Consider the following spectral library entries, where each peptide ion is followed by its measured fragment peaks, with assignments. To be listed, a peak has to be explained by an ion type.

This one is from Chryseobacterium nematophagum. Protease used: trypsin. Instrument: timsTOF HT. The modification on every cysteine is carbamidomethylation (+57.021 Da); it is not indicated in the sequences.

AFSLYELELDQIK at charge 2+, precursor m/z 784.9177
1479.774 5 (y12-H2O); 1350.712 23 (y11); 1263.685 20 (y10); 1150.598 100 (y9); 987.536 85 (y8); 969.523 13 (y8-H2O)
953.454 6 (b8); 858.492 68 (y7); 824.418 6 (b7); 745.410 47 (y6); 711.340 7 (b6); 693.331 5 (b6-H2O)
616.368 39 (y5); 582.290 10 (b5); 564.287 6 (b5-H2O); 503.283 27 (y4); 401.217 18 (b4-H2O); 388.256 9 (y3)
306.143 15 (b3); 293.114 8 (YE internal); 288.133 16 (b3-H2O); 219.112 6 (b2); 191.118 5 (a2)
Assignment confidence: 0.99